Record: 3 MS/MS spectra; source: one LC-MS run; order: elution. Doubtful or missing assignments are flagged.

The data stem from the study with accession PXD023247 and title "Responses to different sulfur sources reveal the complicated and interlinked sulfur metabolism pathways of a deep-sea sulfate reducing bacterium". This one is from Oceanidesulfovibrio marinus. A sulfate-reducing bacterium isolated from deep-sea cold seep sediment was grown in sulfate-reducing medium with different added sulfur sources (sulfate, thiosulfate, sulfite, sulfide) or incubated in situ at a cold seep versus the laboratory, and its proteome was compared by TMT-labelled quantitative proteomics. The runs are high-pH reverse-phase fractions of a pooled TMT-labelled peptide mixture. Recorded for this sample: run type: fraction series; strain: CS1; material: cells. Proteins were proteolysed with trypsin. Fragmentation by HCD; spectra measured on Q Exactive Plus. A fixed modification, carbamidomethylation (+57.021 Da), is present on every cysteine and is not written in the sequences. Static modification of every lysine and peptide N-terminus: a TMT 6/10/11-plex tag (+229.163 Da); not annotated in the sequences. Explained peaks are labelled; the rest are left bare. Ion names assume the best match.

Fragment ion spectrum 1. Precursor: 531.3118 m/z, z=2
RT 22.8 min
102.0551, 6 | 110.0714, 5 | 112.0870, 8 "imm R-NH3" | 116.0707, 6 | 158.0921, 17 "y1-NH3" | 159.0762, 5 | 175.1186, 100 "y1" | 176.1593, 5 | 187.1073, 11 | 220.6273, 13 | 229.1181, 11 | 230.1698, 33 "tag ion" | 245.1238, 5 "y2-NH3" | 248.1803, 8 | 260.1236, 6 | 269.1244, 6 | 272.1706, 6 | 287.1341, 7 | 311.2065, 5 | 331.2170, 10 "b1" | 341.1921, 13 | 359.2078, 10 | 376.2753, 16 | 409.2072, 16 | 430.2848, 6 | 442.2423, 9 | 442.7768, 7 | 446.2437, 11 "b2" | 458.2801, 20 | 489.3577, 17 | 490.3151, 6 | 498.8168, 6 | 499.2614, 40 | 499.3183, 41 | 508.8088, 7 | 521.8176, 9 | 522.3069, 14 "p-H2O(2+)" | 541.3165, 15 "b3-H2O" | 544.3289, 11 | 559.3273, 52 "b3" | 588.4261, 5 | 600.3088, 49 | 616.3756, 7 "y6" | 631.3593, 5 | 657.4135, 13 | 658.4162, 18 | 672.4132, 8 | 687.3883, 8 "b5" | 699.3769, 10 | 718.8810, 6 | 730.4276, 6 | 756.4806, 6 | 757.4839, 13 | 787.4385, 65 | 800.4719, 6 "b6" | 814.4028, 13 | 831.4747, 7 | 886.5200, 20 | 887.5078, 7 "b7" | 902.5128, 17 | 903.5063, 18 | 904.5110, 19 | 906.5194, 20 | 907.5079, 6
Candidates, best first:
#1 TDIAGLSR	0.75
#2 anything else	0.25

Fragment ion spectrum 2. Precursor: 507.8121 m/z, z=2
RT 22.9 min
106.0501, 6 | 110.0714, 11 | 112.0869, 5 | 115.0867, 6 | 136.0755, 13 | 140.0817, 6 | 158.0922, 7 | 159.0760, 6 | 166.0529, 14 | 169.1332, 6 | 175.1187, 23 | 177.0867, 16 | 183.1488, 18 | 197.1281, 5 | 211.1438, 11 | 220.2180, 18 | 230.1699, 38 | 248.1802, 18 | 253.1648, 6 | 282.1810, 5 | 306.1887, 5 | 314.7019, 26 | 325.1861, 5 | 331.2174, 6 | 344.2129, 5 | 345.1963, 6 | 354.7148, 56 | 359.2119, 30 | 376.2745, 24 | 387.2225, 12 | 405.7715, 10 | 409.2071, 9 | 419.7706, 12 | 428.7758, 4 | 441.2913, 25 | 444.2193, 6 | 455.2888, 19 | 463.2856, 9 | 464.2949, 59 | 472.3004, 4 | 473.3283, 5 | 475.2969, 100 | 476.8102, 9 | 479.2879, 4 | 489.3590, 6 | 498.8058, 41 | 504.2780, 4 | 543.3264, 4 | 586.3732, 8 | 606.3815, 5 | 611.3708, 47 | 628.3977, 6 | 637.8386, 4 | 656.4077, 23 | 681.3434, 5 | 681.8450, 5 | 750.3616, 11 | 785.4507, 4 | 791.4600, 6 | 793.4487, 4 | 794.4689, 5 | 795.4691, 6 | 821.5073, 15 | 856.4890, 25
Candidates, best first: no confident match

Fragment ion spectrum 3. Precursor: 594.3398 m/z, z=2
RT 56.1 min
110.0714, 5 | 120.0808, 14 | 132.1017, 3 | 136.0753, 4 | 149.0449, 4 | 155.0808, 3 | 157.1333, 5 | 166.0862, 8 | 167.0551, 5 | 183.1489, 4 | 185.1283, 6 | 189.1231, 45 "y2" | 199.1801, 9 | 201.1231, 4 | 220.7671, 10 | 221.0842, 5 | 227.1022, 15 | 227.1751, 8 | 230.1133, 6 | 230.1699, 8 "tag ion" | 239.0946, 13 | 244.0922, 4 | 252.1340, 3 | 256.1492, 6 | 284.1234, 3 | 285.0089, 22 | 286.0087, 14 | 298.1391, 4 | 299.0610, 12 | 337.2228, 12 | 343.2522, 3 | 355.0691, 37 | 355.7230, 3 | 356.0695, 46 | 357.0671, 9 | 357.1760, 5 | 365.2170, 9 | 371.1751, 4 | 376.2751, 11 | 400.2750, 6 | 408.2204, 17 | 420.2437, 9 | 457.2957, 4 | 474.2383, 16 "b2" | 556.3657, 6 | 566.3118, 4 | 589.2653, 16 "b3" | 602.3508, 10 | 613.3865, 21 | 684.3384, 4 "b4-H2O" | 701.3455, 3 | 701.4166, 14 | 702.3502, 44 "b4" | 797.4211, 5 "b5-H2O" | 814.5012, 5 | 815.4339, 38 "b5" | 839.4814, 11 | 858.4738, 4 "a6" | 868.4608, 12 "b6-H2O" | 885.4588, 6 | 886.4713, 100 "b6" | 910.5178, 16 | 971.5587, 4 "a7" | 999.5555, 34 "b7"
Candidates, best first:
#1 EDDILAIIG	0.90
Modifications: only the fixed ones
Elemental formula: C50[13C]4H91N10[15N]O18
Calculated monoisotopic mass: 1186.6648 Da
Precursor mass error: +0.2 ppm
From protein: Co-chaperonin GroES (groES, A0A6P1ZKX3)